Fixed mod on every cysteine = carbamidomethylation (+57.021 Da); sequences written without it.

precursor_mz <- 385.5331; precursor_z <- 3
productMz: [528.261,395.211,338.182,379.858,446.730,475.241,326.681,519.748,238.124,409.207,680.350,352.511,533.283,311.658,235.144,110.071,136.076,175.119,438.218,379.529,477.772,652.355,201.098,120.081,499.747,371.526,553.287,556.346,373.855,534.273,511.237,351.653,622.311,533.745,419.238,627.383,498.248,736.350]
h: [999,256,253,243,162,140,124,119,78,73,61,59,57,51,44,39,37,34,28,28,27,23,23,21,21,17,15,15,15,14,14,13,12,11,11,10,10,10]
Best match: VYRNFHYR
Assignment confidence: 0.99
PTMs: none
Elemental formula: C54H75N17O12
Theoretical neutral mass: 1153.5781 Da
Bonds covered: 7 of 7
Ions assigned: 110.071 -> imm(H) | 120.081 -> imm(F) | 136.076 -> imm(Y) | 175.119 -> y(1) | 235.144 -> a(2) | 238.124 -> y(3)^2 | 311.658 -> y(4)^2 | 338.182 -> y(2) | 352.511 -> y(7)^3 | 379.529 -> p-H2O^3 | 379.858 -> p-NH3^3 | 409.207 -> b(6)^2 | 419.238 -> b(3) | 438.218 -> y(6)-NH3^2 | 446.730 -> y(6)^2 | 475.241 -> y(3) | 519.748 -> y(7)-NH3^2 | 528.261 -> y(7)^2 | 533.283 -> b(4) | 622.311 -> y(4) | 652.355 -> a(5) | 680.350 -> b(5) | 736.350 -> y(5)

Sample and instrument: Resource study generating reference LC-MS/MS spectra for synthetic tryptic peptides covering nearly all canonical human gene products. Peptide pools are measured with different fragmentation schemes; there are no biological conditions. Pools of synthetic human tryptic peptides analysed by 1 h LC-MS/MS on an Orbitrap Fusion ETD with multiple fragmentation schemes (three HCD scans, or two ion trap plus two HCD scans). Sample details: run type: standard. The fragmentation method was HCD. Material: synthetic peptides.